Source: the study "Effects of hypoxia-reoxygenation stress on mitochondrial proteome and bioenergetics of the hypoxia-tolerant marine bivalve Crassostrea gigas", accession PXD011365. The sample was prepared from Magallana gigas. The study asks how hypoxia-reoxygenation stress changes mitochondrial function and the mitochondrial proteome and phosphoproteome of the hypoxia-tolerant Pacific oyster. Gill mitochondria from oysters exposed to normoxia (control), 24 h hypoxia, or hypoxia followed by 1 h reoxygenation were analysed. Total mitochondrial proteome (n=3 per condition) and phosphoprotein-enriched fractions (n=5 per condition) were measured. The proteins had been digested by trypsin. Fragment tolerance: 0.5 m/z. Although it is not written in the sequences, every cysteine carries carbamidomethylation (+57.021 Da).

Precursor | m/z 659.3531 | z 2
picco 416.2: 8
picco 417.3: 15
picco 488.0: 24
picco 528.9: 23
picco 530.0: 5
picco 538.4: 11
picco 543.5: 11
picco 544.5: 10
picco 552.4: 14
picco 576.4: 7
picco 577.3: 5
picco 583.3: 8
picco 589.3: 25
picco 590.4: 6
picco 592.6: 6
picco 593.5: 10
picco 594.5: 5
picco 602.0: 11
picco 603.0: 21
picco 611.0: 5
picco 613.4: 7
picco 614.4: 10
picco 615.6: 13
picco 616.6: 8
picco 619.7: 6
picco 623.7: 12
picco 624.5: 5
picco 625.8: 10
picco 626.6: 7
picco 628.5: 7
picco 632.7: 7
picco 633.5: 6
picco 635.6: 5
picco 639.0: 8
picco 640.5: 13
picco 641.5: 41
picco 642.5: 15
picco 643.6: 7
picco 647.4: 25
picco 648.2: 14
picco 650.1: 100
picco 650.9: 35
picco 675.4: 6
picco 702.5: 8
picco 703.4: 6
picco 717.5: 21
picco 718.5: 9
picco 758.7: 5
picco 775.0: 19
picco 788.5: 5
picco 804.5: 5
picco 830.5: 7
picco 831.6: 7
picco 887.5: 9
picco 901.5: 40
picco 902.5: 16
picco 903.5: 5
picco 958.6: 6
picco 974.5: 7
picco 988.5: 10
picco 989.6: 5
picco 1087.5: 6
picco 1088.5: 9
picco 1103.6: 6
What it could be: {"LTESGIKGDLER": "almost certain, 99%"}
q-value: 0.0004
Observed mass: 1316.692 Da
Residues whose order the peaks leave open: G8-D9, L10-R12
Assignments:
picco 416.2: 8 = unknown
picco 417.3: 15 = y3
picco 488.0: 24 = y9^2+
picco 528.9: 23 = unknown
picco 530.0: 5 = unknown
picco 538.4: 11 = unknown
picco 543.5: 11 = y10-H2O^2+
picco 544.5: 10 = unknown
picco 552.4: 14 = y10^2+
picco 576.4: 7 = unknown
picco 577.3: 5 = unknown
picco 583.3: 8 = b6-H2O
picco 589.3: 25 = y5
picco 590.4: 6 = y5 M+1
picco 592.6: 6 = unknown
picco 593.5: 10 = unknown
picco 594.5: 5 = unknown
picco 602.0: 11 = unknown
picco 603.0: 21 = y11^2+
picco 611.0: 5 = unknown
picco 613.4: 7 = unknown
picco 614.4: 10 = unknown
picco 615.6: 13 = unknown
picco 616.6: 8 = unknown
picco 619.7: 6 = unknown
picco 623.7: 12 = unknown
picco 624.5: 5 = unknown
picco 625.8: 10 = unknown
picco 626.6: 7 = unknown
picco 628.5: 7 = unknown
picco 632.7: 7 = unknown
picco 633.5: 6 = unknown
picco 635.6: 5 = unknown
picco 639.0: 8 = unknown
picco 640.5: 13 = unknown
picco 641.5: 41 = unknown
picco 642.5: 15 = unknown
picco 643.6: 7 = unknown
picco 647.4: 25 = unknown
picco 648.2: 14 = unknown
picco 650.1: 100 = precursor-H2O^2+
picco 650.9: 35 = unknown
picco 675.4: 6 = unknown
picco 702.5: 8 = unknown
picco 703.4: 6 = unknown
picco 717.5: 21 = y6
picco 718.5: 9 = y6 M+1
picco 758.7: 5 = unknown
picco 775.0: 19 = unknown
picco 788.5: 5 = unknown
picco 804.5: 5 = unknown
picco 830.5: 7 = y7
picco 831.6: 7 = unknown
picco 887.5: 9 = y8
picco 901.5: 40 = b9
picco 902.5: 16 = b9 M+1
picco 903.5: 5 = unknown
picco 958.6: 6 = unknown
picco 974.5: 7 = y9
picco 988.5: 10 = unknown
picco 989.6: 5 = unknown
picco 1087.5: 6 = unknown
picco 1088.5: 9 = unknown
picco 1103.6: 6 = y10